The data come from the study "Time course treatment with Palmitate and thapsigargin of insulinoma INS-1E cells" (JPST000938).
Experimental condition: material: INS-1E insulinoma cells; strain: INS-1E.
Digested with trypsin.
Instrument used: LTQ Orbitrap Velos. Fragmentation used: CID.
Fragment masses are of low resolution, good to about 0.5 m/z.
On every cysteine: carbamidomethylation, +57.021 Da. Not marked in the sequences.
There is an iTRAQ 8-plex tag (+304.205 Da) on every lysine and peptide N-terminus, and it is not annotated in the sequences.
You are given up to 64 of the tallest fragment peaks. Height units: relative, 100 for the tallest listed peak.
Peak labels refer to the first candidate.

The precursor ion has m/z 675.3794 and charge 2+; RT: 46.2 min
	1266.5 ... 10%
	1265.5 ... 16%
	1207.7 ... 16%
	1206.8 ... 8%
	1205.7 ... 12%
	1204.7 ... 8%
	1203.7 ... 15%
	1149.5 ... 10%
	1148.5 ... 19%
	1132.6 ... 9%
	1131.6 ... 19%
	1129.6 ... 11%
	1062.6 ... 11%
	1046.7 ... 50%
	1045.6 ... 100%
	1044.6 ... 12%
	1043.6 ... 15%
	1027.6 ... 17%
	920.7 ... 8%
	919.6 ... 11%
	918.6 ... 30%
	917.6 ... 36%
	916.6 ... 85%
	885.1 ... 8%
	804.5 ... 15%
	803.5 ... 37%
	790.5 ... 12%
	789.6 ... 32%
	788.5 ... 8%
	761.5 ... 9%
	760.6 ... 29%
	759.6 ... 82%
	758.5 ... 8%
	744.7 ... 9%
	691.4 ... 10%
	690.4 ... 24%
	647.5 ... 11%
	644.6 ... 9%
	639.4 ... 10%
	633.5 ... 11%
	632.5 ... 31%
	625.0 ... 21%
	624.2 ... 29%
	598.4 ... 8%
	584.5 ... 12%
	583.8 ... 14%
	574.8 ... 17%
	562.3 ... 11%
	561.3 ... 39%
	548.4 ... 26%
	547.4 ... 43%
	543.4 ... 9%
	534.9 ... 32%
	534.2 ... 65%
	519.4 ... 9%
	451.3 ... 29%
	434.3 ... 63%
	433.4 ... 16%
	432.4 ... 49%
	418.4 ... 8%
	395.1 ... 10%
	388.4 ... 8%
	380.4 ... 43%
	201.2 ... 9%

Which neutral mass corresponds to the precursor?
First m/z − 1.00728, then × 2: 1348.744 Da.

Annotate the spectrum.
- 432.4: y4
- 433.4: y4 isotope
- 434.3: b1
- 519.4: a2
- 543.4: y5-H2O
- 547.4: b2
- 561.3: y5
- 562.3: y5 isotope
- 632.5: a3
- 690.4: y6
- 691.4: y6 isotope
- 789.6: b4
- 790.5: b4 isotope
- 803.5: y7
- 804.5: y7 isotope
- 916.6: y8
- 917.6: y8 isotope
- 1062.6: b7

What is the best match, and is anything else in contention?
#1 ELLEESGLR (confidence 0.99)

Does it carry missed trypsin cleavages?
Zero missed sites.

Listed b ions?
b1, b2, b4 and b7.

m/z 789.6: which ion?
At m/z 789.6 the ion is b4, which denotes the first 4 residues (ELLE), charge 1+.

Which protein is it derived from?
Oxidized purine nucleoside triphosphate hydrolase (Nudt1, P53369, Rattus norvegicus), residues 52 to 60.